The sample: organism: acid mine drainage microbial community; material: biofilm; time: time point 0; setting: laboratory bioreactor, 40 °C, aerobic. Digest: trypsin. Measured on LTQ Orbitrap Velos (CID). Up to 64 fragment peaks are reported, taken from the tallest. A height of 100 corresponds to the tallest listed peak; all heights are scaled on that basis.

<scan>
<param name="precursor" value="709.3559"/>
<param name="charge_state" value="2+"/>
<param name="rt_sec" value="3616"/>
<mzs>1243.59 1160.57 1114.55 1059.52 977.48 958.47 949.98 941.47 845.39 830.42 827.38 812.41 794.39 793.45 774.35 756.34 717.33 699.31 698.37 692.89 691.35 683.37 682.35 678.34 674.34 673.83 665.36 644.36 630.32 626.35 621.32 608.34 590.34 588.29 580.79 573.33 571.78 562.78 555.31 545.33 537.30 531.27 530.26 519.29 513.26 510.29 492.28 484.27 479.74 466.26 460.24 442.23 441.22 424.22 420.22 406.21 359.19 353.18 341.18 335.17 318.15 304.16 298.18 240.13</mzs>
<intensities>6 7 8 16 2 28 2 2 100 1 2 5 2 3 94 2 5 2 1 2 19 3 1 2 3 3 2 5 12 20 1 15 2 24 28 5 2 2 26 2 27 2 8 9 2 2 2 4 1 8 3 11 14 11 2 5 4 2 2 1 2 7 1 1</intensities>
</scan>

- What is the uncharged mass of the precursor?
  1416.697 Da. Working: subtract the proton mass 1.00728 from the m/z, then multiply by 2.

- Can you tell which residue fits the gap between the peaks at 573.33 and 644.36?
  A gap of 71.03 fits alanine (A), residue mass 71.04.

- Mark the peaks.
  304.16 [y2 +ER], 441.22 [y3 +H], 588.29 [y4 +F], 717.33 [y5 +E], 774.35 [y6 +G], 845.39 [y7 +A], 958.47 [y8 +I], 479.74 [y8++], 1059.52 [y9 +T], 530.26 [y9++], 1160.57 [y10 +T], 580.79 [y10++], 630.32 [y11++ +V], 673.83 [y12++ +S], 359.19 [b4], 460.24 [b5 +T], 573.33 [b6 +I], 644.36 [b7 +A], 830.42 [b9 +GE], 977.48 [b10 +F], 1114.55 [b11 +H], 1243.59 [b12 +E], 756.34 [y6-H2O], 827.38 [y7-H2O], 571.78 [y10-H2O++], 621.32 [y11-H2O++], 240.13 [b3-H2O], 341.18 [b4-H2O], 442.23 [b5-H2O], 555.31 [b6-H2O], 626.35 [b7-H2O], 683.37 [b8-H2O], 812.41 [b9-H2O], 674.34 [y12++ M+1]

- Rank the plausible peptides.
  ASVTTIAGEFHER
Reliability: firm, 99%

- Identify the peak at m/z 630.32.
  The identity of the m/z 630.32 peak is y11++: the last 11 residues (VTTIAGEFHER), charge 2+.

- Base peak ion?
  m/z 845.39 is identified as y7, representing the last 7 residues (AGEFHER), charge 1+.

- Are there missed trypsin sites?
  No missed sites.